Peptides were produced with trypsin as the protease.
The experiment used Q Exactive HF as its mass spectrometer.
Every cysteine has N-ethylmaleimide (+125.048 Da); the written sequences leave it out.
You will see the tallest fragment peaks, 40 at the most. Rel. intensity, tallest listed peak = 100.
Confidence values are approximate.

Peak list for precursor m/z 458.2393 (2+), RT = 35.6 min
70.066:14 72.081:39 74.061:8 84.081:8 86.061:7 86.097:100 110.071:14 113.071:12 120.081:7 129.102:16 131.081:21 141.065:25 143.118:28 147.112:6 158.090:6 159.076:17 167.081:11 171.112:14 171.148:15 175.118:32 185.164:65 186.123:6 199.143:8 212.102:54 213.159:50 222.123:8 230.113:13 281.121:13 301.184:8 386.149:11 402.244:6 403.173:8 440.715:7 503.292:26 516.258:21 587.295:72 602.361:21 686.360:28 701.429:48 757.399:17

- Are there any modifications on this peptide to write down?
  No, none.

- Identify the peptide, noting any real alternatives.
  GTAVAICR
Confidence: 0.99

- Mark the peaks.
  72.08 is immonium V, 74.06 is immonium T, 86.10 is immonium L/I, 131.08 is a2, 141.07 is b2-H2O, 143.12 is int. AV-CO, 158.09 is y1-NH3, 159.08 is b2, 171.11 is int. AV, 175.12 is y1, 212.10 is b3-H2O, 230.11 is b3, 386.15 is y2-NH3, 403.17 is y2, 516.26 is y3, 587.30 is y4, 686.36 is y5, 757.40 is y6

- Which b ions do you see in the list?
  b2 and b3.

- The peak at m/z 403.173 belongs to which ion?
  Peak m/z 403.173 -> y2: the last 2 residues (CR), charge 1+.

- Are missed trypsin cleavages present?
  The peptide contains none.

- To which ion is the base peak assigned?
  Ion: immonium L/I. m/z: 86.097. Corresponds to the immonium ion of leucine or isoleucine.